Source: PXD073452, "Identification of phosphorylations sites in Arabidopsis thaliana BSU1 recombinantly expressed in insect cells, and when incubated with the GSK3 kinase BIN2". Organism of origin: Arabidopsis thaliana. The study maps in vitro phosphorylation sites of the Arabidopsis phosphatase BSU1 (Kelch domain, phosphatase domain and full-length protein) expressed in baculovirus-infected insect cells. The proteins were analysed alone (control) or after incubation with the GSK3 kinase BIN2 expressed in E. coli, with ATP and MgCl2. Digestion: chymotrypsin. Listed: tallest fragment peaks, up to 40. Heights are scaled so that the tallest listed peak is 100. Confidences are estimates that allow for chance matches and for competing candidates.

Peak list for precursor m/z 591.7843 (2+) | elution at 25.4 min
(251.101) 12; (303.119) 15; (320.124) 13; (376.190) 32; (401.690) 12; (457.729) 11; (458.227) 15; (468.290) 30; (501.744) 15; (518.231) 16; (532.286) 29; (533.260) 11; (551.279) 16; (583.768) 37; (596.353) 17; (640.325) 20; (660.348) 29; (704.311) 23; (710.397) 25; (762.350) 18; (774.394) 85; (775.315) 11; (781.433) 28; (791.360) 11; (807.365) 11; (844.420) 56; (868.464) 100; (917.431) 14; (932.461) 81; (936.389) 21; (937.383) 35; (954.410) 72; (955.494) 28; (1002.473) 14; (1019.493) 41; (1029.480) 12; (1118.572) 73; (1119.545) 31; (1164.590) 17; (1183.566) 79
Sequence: YSSANQRM(ox)PL
Estimated confidence: 0.99
Modifications: oxidation on M8; Chemical formula: C49H79N15O17S; Calculated monoisotopic mass: 1181.5499 Da; Error: +3.5 ppm; Share of listed intensity explained: 58%; Bond coverage: 7 of 9; Specificity: one end was not made by the enzyme
Marked peaks:
(251.101) 12 = b2; (303.119) 15 = ?; (320.124) 13 = b3-H2O; (376.190) 32 = y3; (401.690) 12 = ?; (457.729) 11 = y8-H2O++; (458.227) 15 = ?; (468.290) 30 = y4-CH4SO; (501.744) 15 = ?; (518.231) 16 = ?; (532.286) 29 = y4; (533.260) 11 = ?; (551.279) 16 = ?; (583.768) 37 = ?; (596.353) 17 = y5-CH4SO; (640.325) 20 = ?; (660.348) 29 = y5; (704.311) 23 = ?; (710.397) 25 = y6-CH4SO; (762.350) 18 = ?; (774.394) 85 = y6; (775.315) 11 = ?; (781.433) 28 = y7-CH4SO; (791.360) 11 = ?; (807.365) 11 = ?; (844.420) 56 = ?; (868.464) 100 = y8-CH4SO; (917.431) 14 = ?; (932.461) 81 = y8; (936.389) 21 = b8-H2O; (937.383) 35 = b8-NH3; (954.410) 72 = b8; (955.494) 28 = y9-CH4SO; (1002.473) 14 = y9-NH3; (1019.493) 41 = y9; (1029.480) 12 = ?; (1118.572) 73 = ?; (1119.545) 31 = ?; (1164.590) 17 = ?; (1183.566) 79 = ?